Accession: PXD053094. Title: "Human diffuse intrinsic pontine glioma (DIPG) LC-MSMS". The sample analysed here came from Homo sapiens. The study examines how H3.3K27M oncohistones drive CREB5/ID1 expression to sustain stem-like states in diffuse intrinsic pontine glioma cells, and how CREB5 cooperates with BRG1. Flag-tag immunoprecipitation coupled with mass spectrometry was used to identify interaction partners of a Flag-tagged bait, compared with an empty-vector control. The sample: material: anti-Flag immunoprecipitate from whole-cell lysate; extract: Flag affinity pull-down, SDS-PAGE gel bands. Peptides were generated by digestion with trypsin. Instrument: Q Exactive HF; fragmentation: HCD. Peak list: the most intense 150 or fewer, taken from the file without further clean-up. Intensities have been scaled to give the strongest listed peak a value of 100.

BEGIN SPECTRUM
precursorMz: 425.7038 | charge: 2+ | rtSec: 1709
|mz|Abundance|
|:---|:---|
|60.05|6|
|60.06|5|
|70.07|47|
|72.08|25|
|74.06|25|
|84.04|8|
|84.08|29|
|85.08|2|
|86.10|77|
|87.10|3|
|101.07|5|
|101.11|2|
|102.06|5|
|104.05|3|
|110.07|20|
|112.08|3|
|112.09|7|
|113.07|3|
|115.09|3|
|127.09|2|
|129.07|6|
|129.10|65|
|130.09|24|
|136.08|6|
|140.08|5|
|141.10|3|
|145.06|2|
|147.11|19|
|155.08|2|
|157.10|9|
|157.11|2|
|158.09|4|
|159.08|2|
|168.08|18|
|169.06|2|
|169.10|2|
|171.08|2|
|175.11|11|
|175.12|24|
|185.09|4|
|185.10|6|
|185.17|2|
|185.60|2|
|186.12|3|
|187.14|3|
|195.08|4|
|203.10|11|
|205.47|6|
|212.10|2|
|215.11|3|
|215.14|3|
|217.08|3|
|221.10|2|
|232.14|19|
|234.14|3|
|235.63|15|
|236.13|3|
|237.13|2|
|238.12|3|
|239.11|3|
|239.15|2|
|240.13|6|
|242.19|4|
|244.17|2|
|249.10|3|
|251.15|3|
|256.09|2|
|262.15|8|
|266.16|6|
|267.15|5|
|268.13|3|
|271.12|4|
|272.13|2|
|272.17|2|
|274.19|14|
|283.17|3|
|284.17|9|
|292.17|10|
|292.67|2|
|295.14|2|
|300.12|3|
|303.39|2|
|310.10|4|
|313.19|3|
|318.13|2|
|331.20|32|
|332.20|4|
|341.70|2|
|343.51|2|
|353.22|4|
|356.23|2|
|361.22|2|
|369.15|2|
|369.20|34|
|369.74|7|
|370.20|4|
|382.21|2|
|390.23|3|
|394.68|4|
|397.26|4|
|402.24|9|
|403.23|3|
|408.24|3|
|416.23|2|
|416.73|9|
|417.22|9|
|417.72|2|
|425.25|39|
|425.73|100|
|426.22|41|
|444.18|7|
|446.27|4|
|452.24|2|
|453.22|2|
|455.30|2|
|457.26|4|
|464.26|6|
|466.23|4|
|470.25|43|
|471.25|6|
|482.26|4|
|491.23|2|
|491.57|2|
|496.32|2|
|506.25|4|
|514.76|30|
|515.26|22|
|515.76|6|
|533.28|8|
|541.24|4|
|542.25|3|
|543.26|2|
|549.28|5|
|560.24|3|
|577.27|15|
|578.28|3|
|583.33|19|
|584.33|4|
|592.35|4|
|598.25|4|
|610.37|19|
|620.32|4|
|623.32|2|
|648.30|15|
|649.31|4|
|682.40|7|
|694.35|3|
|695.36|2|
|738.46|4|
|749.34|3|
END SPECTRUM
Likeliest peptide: TTDMAPSK - almost certain
Elemental formula: C34H59N9O14S
Monoisotopic mass: 849.3902 Da
Precursor mass error: +3.3 ppm
Share of listed intensity explained: 26%
Cleavages seen: 7 of 7
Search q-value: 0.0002
Order taken from the database: none
Peak labels:
y1-H2O: 129.10
imm P: 70.07
y3: 331.20
imm K-NH3: 84.08
a1: 74.06
y1-NH3: 130.09
y1: 147.11
y6: 648.30
a2: 175.11
b2: 203.10
y4: 402.24
y5: 533.28
imm S: 60.05
y5²⁺: 267.15
y3+i: 332.20
y6+i: 649.31
b2-H2O: 185.09
y7: 749.34
y2: 234.14
imm M: 104.05
y3-H2O: 313.19
b3-H2O: 300.12
imm K-NH3+i: 85.08
imm K: 101.11
b3: 318.13